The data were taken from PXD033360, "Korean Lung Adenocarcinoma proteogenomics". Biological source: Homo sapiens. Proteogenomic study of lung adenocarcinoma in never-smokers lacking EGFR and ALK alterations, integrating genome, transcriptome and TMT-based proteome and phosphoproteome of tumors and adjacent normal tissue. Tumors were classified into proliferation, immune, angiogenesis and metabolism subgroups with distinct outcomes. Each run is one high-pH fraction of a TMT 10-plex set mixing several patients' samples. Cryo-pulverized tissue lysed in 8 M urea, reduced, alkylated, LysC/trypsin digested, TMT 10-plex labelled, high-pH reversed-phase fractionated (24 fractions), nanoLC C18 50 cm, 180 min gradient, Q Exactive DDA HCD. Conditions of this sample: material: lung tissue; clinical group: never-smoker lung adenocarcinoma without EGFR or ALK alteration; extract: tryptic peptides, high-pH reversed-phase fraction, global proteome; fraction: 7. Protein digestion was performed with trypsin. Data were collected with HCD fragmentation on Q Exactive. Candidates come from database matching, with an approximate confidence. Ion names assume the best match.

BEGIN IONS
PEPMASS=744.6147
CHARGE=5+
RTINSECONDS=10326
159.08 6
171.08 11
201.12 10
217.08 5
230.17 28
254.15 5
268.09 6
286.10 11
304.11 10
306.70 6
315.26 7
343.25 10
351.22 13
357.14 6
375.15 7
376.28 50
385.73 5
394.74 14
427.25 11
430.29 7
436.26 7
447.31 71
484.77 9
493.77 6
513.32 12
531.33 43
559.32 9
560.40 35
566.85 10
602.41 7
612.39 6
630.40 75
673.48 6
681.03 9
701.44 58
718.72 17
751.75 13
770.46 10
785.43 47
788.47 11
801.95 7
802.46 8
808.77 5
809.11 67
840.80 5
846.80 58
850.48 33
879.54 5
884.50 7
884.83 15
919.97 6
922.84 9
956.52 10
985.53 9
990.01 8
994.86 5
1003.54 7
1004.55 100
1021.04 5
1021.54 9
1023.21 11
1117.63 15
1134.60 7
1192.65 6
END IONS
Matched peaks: 376.28 y1+ +K[TMT6plex], 447.31 y2+ +A, 560.40 y3+ +L, 673.48 y4+ +I, 566.85 y8++, 801.95 y12++, 850.48 y13++ +P, 343.25 b1+ +[TMT6plex]-L, 430.29 b2+ +S, 531.33 b3+ +T, 630.40 b4+ +V, 701.44 b5+ +A, 788.47 b6+ +S, 1004.55 b8+ +TD, 1117.63 b9+ +I, 513.32 b3-H2O+, 612.39 b4-H2O+, 770.46 b6-H2O+, 315.26 a1+, 602.41 a4+, 159.08 internal AS, 201.12 internal TV, 217.08 internal TD, 286.10 internal STD-H2O, 304.11 internal STD, 375.15 internal ASTD, 230.17 tag ion, 802.46 y12++ 13C
Peptide call: [TMT6plex]-LSTVASTDILATVLEEM[Oxidation]PPFPERESSILAK[TMT6plex]
ID confidence: 90%
Modified residues: a TMT 6/10/11-plex tag on the N-terminus, oxidation on M17 and a TMT 6/10/11-plex tag on K30; Theoretical neutral mass: 3718.0156 Da; Precursor mass error: +5.8 ppm; Explained intensity: 60%; Bonds covered: 15 of 29; Source protein: AP-2 complex subunit alpha-2 (AP2A2, O94973); Protein's organism: Homo sapiens; Measured neutral mass: 3718.037 Da